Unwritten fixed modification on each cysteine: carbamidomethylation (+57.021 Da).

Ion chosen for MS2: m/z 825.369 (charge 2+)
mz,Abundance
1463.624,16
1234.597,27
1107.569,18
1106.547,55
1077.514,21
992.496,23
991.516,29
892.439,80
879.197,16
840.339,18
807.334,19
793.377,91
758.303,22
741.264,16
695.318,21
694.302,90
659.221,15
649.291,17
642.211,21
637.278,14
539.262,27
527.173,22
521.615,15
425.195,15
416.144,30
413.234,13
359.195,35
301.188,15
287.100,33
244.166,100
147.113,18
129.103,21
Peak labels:
- 244.166: y2
- 793.377: y7
- 694.302: y6
- 892.439: y8
- 1106.547: y10
- 359.195: y3
- 287.100: b3
- 416.144: b4
- 991.516: y9
- 1234.597: y11
- 527.173: b5-NH3
- 758.303: b7
- 642.211: b6-NH3
- 129.103: y1-H2O
- 147.113: y1
- 840.339: b8-NH3
- 741.264: b7-NH3
- 659.221: b6
- 637.278: y5
Candidate sequences:
  DGNEQDVVVGYDDPK, probability 0.99
Modified residues: none
Molecular formula: C69H104N18O29
Calculated mass: 1648.7217 Da
Bonds covered: 11 of 14
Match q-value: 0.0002
Protein: DNA, SC012 (AO090012000809, Q2UBZ1)
Protein positions: 65-79
Protein's organism: Aspergillus oryzae
Stretches of unproven order: D1-N3, Y11-D12

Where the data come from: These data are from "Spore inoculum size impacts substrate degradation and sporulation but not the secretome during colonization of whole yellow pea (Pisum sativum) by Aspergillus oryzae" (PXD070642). Species in the dataset: Lathyrus oleraceus and Aspergillus oryzae RIB40. The study asks how spore inoculum size affects solid-state fermentation of whole yellow pea by Aspergillus oryzae, grown for 7 days. Aqueous extracts of colonized peas from different inoculum sizes were compared by secretome proteomics, alongside enzyme assays, colonization, biomass loss and sporulation. The sample: material: aqueous extract of colonized pea; time: 7 days; medium: whole yellow pea (solid-state fermentation). Proteins were proteolysed with trypsin. The mass spectrometer used for acquisition was Orbitrap Exploris 480.